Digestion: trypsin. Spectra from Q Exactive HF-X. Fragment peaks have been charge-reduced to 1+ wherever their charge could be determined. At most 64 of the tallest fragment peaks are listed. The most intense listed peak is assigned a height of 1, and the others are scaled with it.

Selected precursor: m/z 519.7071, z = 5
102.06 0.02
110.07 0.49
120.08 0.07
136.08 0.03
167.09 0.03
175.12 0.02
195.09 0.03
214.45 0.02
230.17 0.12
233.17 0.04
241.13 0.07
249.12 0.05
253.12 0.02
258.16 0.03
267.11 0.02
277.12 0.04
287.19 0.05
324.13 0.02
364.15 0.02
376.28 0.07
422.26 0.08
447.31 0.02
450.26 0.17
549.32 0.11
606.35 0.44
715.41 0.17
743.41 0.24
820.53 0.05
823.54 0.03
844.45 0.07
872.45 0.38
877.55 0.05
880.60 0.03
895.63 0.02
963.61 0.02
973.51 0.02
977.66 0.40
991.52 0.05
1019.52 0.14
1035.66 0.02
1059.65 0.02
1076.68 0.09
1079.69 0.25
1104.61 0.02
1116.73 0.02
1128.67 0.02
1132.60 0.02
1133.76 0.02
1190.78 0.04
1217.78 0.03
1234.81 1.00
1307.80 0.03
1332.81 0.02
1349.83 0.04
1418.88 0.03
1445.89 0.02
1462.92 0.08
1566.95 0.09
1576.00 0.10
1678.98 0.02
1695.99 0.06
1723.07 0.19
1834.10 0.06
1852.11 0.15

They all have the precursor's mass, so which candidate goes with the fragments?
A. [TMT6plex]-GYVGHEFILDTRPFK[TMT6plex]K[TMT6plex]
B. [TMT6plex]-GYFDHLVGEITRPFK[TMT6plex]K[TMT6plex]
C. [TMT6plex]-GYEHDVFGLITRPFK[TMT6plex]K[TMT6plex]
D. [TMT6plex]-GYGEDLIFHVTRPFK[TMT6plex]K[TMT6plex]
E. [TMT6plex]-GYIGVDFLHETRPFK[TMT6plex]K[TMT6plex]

Answer: A
Matched ions (b and y): 18 for A, 7 for B, 7 for C, 7 for D and 7 for E.

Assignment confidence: 99%
Interpreted peaks: 1234.81 is y6 | 110.07 is imm. H | 606.35 is b4 | 977.66 is y4 | 872.45 is b6 | 743.41 is b5 | 1723.07 is y10 | 450.26 is b2 | 715.41 is a5 | 1852.11 is y11 | 1019.52 is b7 | 230.17 is cleaved tag | 549.32 is b3 | 1576.00 is y9 | 1462.92 is y8 | 422.26 is a2 | 120.08 is imm. F | 376.28 is y1 | 844.45 is a6 | 1834.10 is y11-H2O | 287.19 is b1 | 249.12 is int. EF-CO | 991.52 is a7 | 277.12 is int. EF | 1349.83 is y7 | 167.09 is int. GH-CO | 195.09 is int. GH | 136.08 is imm. Y | 880.60 is y3 | 258.16 is int. TR | 1217.78 is y6-NH3 | 1116.73 is y5-NH3 | 267.11 is int. HE | 1445.89 is y8-NH3 | 1132.60 is b8 | 1332.81 is y7-NH3 | 1104.61 is a8 | 324.13 is int. GHE | 102.06 is imm. E | 1133.76 is y5